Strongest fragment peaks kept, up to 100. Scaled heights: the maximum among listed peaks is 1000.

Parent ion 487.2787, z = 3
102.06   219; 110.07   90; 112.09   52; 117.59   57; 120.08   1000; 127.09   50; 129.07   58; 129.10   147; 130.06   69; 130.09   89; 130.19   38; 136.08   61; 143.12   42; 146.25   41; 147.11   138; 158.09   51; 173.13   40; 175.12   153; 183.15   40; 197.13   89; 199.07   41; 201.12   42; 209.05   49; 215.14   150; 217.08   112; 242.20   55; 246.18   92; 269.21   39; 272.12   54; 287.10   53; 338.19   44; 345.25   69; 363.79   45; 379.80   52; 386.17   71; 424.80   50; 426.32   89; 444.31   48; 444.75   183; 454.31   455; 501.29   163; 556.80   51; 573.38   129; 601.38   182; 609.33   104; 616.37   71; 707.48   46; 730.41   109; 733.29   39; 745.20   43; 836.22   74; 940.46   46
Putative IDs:
1) RIIAFENGDVVVK, 99%
PTMs: none | Formula: C66H110N18O19 | Calculated monoisotopic mass: 1458.8195 Da | Share of listed intensity explained: 60% | Species: Nitrospira moscoviensis | Observed mass: 1458.814 Da | Order not fixed by the main ion series: R1-A4, G8-D9
Fragment assignments: 147.11 (y(1)) | 246.18 (y(2)) | 345.25 (y(3)) | 173.13 (y(3)(2+)) | 444.31 (y(4)) | 616.37 (y(6)) | 730.41 (y(7)) | 454.31 (b(4)) | 601.38 (b(5)) | 129.10 (y(1)-18) | 130.09 (y(1)-17) | 127.09 (b(2)-17(2+)) | 242.20 (a(2)) | 426.32 (a(4)) | 573.38 (a(5)) | 272.12 (int(GDV)) | 287.10 (int(NGD)) | 386.17 (int(NGDV)) | 102.06 (immonium E) | 112.09 (immonium R-17) | 120.08 (immonium F)

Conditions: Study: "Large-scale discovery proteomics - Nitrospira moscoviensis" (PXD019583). In terms of species, the sample is from Nitrospira moscoviensis. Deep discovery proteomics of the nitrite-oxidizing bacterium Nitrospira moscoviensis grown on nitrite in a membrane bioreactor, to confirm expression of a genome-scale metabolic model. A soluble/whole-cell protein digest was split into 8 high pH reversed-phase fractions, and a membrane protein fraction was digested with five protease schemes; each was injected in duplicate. The sample: run type: fraction series; strain: M-1; genome: NZ_CP011801.1; material: cells; medium: NOB mineral salts medium with nitrite; setting: membrane bioreactor, steady state; extract: soluble protein fraction, high pH reversed-phase fractionated; fraction: high pH fraction 8. The digest was prepared with trypsin. Data were collected on Q Exactive.